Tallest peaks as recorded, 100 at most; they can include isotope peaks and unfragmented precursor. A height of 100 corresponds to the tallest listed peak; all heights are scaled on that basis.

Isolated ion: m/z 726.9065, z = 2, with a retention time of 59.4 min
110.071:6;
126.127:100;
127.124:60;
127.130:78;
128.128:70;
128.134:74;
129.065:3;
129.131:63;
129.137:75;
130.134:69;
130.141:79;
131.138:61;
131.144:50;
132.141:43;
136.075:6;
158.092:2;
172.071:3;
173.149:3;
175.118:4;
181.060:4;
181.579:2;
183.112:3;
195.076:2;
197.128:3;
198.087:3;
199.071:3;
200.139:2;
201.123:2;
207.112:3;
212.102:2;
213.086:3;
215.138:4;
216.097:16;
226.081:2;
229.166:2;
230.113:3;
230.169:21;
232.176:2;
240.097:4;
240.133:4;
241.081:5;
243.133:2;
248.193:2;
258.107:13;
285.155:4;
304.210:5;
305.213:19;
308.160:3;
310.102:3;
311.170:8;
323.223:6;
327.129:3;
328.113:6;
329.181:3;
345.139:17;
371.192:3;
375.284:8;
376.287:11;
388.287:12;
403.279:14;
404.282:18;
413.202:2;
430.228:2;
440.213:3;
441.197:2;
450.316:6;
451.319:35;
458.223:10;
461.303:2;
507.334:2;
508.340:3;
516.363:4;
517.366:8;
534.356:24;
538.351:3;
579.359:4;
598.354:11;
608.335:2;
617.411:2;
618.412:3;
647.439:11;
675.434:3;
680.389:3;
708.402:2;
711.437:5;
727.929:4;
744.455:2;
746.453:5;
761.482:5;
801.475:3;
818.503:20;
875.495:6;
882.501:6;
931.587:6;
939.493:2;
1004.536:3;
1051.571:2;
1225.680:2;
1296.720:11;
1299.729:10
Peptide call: ISQEIGNLM(+15.99)K(+304.21) - 99%
Modified residues: oxidation on M9 and a TMTpro tag on K10; Mass error: +0.4 ppm; Explained intensity: 74%; Bonds covered: 7 of 9; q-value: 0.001; Protein's organism: Mus musculus; Observed mass: 1451.798 Da
Assigned peaks: 451.319 is y1, 598.354 is y2, 711.437 is y3, 882.501 is y5, 201.123 is b2, 329.181 is b3, 458.223 is b4, 534.356 is y2-CH4SO, 647.439 is y3-CH4SO, 761.482 is y4-CH4SO, 818.503 is y5-CH4SO, 931.587 is y6-CH4SO, 183.112 is b2-H2O, 311.170 is b3-H2O, 440.213 is b4-H2O, 441.197 is b4-NH3, 430.228 is a4, 305.213 is whole tag, 126.127 is tag reporter, 127.124 is tag reporter, 127.130 is tag reporter, 128.128 is tag reporter, 128.134 is tag reporter, 129.131 is tag reporter, 129.137 is tag reporter, 130.134 is tag reporter, 130.141 is tag reporter, 131.138 is tag reporter, 131.144 is tag reporter, 132.141 is tag reporter

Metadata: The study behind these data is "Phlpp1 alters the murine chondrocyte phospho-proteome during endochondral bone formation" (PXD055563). Sample source (organism): Mus musculus. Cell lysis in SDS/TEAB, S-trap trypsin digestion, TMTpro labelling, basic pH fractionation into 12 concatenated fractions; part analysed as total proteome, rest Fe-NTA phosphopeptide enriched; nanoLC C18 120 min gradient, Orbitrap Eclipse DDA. Recorded for this sample: material: chondrocytes; extract: total protein (unenriched); fraction: 10. Proteins were subjected to digestion with trypsin.